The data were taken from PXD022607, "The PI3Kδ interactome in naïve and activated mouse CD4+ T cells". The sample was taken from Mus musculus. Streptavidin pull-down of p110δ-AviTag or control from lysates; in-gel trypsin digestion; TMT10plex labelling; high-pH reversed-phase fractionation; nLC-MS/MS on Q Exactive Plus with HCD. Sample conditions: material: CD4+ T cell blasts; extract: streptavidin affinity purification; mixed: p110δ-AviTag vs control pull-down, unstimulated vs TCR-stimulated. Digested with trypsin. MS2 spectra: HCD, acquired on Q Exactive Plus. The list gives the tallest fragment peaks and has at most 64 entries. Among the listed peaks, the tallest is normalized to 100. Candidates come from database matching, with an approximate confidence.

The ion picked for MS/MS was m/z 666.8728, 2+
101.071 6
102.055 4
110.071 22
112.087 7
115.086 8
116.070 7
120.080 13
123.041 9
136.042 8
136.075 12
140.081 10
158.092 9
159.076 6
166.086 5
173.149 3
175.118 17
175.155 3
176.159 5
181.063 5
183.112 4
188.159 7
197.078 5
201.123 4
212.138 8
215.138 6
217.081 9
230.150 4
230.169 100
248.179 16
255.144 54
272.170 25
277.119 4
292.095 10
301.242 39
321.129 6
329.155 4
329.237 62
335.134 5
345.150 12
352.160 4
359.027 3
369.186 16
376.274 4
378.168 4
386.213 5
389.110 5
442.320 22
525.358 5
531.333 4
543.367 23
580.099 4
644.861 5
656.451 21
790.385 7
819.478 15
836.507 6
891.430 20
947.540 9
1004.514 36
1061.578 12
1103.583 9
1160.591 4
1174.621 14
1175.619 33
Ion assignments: 101.071 is Imm-Q, 112.087 is Imm-R-NH3, 158.092 is y1-NH3, 175.118 is y1, 215.138 is IT internal, 230.169 is intact tag, 255.144 is y2-NH3, 272.170 is y2, 277.119 is IM(diox) internal, 292.095 is M(diox)Q internal, 301.242 is a1, 329.237 is b1, 369.186 is y3-NH3, 378.168 is TIM(diox) internal, 386.213 is y3, 442.320 is b2, 525.358 is b3-H2O, 543.367 is b3, 656.451 is b4, 790.385 is y6, 819.478 is b5, 891.430 is y7, 947.540 is b6, 1004.514 is y8, 1061.578 is b7
Best candidate: (tmt)-VITIM(diox)QNPR, probability 90%
Monoisotopic mass: 1331.7434 Da; Mass error: -9.3 ppm; Intensity explained: 64%; Order not fixed by the main ion series: none